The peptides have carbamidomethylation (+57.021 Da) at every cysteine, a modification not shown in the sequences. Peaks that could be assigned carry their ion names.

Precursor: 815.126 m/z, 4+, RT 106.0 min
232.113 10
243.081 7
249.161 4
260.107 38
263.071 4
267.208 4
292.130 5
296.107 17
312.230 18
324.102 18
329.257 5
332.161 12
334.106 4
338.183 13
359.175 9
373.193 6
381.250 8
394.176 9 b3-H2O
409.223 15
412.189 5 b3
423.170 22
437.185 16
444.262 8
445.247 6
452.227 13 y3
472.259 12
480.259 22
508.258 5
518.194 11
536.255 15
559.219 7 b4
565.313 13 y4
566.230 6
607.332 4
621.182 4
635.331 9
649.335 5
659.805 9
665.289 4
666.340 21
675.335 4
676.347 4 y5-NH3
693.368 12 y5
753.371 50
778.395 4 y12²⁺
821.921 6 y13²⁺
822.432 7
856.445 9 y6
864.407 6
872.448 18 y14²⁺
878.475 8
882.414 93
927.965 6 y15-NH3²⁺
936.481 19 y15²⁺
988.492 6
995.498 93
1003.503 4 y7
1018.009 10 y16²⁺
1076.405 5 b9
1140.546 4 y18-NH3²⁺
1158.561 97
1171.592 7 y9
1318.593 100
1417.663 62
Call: YTFM[Oxidation]PSAM[Oxidation]DFYQTSLRDPAFYQLYNR (prob. 90%)
Modifications: oxidation on M4 and oxidation on M8; Intensity explained: 15%; Cleavages seen: 14 of 25; Neutral mass: 3256.475 Da
Further peaks fit a co-eluting peptide: LVVCYIESWAAYR, 2+, precursor 815.41. Ions: b3 at 312.230, y2 at 338.183, y3 at 409.223, b4 at 472.259, y4 at 480.259, y5 at 666.340, y6 at 753.371, y7 at 882.414, y8 at 995.498, y9 at 1158.561, y10 at 1318.593, y11 at 1417.663

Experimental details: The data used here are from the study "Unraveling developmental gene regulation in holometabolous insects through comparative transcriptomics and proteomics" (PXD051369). The sample was obtained from Bombyx mori. Recorded for this sample: material: whole animal; time: pupa, day 3 post-pupation; stage: pupa. Digestion protease: trypsin. Run on Orbitrap Exploris 480, fragmented with HCD.